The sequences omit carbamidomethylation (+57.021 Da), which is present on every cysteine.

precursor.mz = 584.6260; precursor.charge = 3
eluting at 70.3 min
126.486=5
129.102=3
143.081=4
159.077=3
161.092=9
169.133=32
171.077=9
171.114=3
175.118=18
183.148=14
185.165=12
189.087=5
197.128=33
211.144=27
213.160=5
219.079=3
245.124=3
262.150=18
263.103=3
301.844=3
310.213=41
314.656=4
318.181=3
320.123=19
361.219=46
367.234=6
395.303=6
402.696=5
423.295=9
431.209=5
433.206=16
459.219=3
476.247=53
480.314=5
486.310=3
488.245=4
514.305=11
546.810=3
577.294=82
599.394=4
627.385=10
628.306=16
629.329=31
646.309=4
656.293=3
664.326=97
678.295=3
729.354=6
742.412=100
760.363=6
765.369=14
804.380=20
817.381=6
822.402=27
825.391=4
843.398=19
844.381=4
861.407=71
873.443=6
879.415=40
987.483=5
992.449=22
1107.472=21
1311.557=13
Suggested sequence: IPVIGFDMGGTSTDVSR (confidence 99%)
Modifications: none; Theoretical neutral mass: 1750.8560 Da; Precursor error: +0.1 ppm; Matched intensity: 90%; Bonds covered: 15 of 16; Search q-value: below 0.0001; Taxon: Sordaria macrospora; Measured neutral mass: 1750.856 Da; Order taken from the database: I1-P2
Matched peaks: 175.118 -> y1, 262.150 -> y2, 361.219 -> y3, 476.247 -> y4, 577.294 -> y5, 664.326 -> y6, 765.369 -> y7, 822.402 -> y8, 879.415 -> y9, 211.144 -> b2, 310.213 -> b3, 423.295 -> b4, 480.314 -> b5, 627.385 -> b6, 742.412 -> b7, 873.443 -> b8, 245.124 -> y2-NH3, 459.219 -> y4-NH3, 646.309 -> y6-H2O, 804.380 -> y8-H2O, 402.696 -> y8-H2O²⁺, 861.407 -> y9-H2O, 431.209 -> y9-H2O²⁺, 992.449 -> y10-H2O, 1107.472 -> y11-H2O, 1311.557 -> y13-H2O, 183.148 -> a2, 395.303 -> a4, 599.394 -> a6, 159.077 -> GT internal, 161.092 -> TS-CO internal, 169.133 -> PV-CO internal, 171.077 -> TS-H2O internal, 171.114 -> IG internal, 185.165 -> VI-CO internal, 189.087 -> TS internal, 197.128 -> PV internal, 213.160 -> VI internal, 263.103 -> FD internal, 318.181 -> IGF internal, 320.123 -> GFD internal, 367.234 -> PVIG internal, 433.206 -> IGFD internal, 514.305 -> PVIGF internal, 629.329 -> PVIGFD internal

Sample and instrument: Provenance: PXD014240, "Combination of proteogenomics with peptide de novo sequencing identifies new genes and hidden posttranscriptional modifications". The specimen is from Sordaria macrospora. Proteogenomics study refining the genome annotation of the model fungus Sordaria macrospora by combining database searches, six-frame translation and de novo peptide sequencing. Wild-type mycelium was grown in different media (BMM, CM, SWG) and for different times (2 to 7 days) to cover developmental and physiological states, including detection of A-to-I RNA editing events. The proteins had been digested by trypsin.